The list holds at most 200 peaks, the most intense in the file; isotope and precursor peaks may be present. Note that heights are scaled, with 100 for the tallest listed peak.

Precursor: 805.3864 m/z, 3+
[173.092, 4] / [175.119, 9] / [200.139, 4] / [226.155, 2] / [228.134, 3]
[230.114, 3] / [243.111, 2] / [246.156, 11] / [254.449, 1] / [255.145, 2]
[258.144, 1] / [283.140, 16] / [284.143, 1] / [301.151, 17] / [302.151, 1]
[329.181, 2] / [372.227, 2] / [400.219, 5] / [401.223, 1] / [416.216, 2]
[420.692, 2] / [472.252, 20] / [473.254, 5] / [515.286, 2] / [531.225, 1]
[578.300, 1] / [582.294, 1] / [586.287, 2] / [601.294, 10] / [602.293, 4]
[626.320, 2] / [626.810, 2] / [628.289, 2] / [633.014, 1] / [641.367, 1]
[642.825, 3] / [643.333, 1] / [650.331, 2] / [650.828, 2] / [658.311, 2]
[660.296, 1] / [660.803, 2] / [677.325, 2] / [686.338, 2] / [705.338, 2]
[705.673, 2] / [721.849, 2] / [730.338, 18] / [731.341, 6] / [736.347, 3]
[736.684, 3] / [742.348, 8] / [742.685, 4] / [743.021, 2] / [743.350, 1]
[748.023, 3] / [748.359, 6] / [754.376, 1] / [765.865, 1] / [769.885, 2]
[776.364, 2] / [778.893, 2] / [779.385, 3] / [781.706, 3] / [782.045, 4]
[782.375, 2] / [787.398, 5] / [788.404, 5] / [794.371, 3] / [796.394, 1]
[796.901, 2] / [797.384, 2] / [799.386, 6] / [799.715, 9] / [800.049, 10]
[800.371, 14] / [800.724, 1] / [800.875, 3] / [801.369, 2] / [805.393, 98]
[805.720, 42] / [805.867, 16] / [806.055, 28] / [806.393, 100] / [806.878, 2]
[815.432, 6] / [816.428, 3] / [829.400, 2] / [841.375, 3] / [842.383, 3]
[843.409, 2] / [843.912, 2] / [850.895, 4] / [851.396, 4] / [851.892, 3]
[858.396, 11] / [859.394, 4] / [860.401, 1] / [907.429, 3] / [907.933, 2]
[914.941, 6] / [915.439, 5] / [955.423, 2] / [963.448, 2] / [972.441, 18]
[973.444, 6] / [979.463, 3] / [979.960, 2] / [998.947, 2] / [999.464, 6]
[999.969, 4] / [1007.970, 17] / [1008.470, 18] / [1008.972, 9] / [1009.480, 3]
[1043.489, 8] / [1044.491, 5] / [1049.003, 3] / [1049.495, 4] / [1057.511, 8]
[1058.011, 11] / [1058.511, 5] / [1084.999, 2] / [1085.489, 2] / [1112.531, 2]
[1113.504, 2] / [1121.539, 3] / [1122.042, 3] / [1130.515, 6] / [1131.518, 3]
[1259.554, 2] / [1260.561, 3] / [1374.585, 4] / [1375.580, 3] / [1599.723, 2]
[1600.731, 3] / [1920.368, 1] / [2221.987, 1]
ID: ATQVGEKTPKDESANQEEPEAR
Confidence in the match: 0.99
Modifications: none; Elemental formula: C98H160N30O41; Intensity explained: 75%; Cleavages seen: 19 of 21; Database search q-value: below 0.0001; Organism: Homo sapiens; Observed mass: 2413.137 Da
Ion assignments:
173.09  b2
175.12  y1
200.14  internal QV-CO
226.16  internal PK
228.13  internal QV
230.11  internal TQ
243.11  internal NQ
246.16  y2
258.14  internal EK
283.14  b3-H2O
284.14  b3-H2O 13C
301.15  b3
329.18  internal TQV
372.23  a4
400.22  b4
401.22  b4 13C
416.22  internal GEKT
420.69  y7-H2O++
472.25  y4
473.25  y4 13C
578.30  b11++
586.29  b6
601.29  y5
602.29  y5 13C
642.83  b12++
677.33  b13-H2O++
686.34  b13++
705.34  y19+++
705.67  y19+++ 13C
721.85  b14++
730.34  y6
731.34  y6 13C
748.02  y20+++
748.36  y20+++ 13C
769.89  b15-H2O++
778.89  b15++
781.71  y21+++
782.05  y21+++ 13C
782.38  y21+++ 13C2
799.39  p-H2O+++
799.72  p-H2O+++ 13C
800.05  p-H2O+++ 13C2
800.37  y14++
800.88  y14++ 13C
801.37  y14++ 13C2
805.39  p+++
805.72  p+++ 13C
806.06  p+++ 13C2
815.43  b8
816.43  b8 13C
841.38  y7-NH3
842.38  y7-NH3 13C
850.90  y15++
851.40  y15++ 13C
851.89  y15++ 13C2
858.40  y7
859.39  y7 13C
860.40  y7 13C2
907.43  b17++
907.93  b17++ 13C
914.94  y16++
915.44  y16++ 13C
955.42  y8-NH3
963.45  b18-NH3++
972.44  y8
973.44  y8 13C
979.46  y17++
979.96  y17++ 13C
998.95  y18-H2O++
999.46  y18-NH3++
999.97  y18-NH3++ 13C
1007.97  y18++
1008.47  y18++ 13C
1008.97  y18++ 13C2
1009.48  y18++ 13C3
1043.49  y9
1044.49  y9 13C
1049.00  y19-NH3++
1057.51  y19++
1058.01  y19++ 13C
1058.51  y19++ 13C2
1085.00  b20++
1112.53  y20-H2O++
1121.54  y20++
1122.04  y20++ 13C
1130.52  y10
1131.52  y10 13C
1259.55  y11
1260.56  y11 13C
1374.59  y12
1375.58  y12 13C
1599.72  y14
1600.73  y14 13C
2221.99  b21-H2O

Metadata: Species in the dataset: Homo sapiens and Mus musculus. The proteins had been digested by trypsin. Measured on Q Exactive.